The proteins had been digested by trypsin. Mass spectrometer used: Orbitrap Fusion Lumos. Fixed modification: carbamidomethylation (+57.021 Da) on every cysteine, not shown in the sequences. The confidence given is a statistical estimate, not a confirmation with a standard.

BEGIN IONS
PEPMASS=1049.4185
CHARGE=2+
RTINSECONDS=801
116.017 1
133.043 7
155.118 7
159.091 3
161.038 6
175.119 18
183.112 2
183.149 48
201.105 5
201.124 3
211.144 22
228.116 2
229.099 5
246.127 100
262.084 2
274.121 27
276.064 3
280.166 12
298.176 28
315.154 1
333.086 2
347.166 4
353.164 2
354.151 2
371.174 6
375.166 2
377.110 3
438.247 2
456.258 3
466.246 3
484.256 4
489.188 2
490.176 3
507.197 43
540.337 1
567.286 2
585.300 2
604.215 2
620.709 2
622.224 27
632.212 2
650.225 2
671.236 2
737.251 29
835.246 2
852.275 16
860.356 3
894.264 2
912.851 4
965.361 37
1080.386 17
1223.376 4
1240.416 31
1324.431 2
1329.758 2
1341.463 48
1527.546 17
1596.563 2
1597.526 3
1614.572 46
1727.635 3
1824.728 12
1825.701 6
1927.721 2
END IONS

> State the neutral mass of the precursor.
Using (m/z − 1.00728) × 2, the mass is 2096.822 Da.

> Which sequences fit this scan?
CIPISWTCDLDDDCGDR
ID confidence: near certain

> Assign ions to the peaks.
133.043: a1
159.091: imm(W)
175.119: y1
183.112: int. IS-H2O
183.149: int. IP-CO
201.124: int. IS
211.144: int. IP
246.127: a2
262.084: int. TC
274.121: b2
276.064: int. CD
280.166: int. PIS-H2O
298.176: int. PIS
333.086: int. DCG
347.166: y3
353.164: b3-H2O
371.174: b3
375.166: int. SWT
377.110: int. TCD
466.246: b4-H2O
484.256: b4
489.188: y4-H2O
507.197: y4
585.300: int. PISWT
604.215: y5-H2O
620.709: y10²⁺
622.224: y5
671.236: y11²⁺
737.251: y6
835.246: y7-NH3
852.275: y7
912.851: y15²⁺
965.361: y8
1080.386: y9
1240.416: y10
1324.431: y11-NH3
1341.463: y11
1527.546: y12
1596.563: y13-H2O
1614.572: y13
1824.728: y15

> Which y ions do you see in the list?
y1, y3, y4, y5, y6, y7, y8, y9, y10, y11, y12, y13 and y15.

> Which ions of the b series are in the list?
b2, b3 and b4.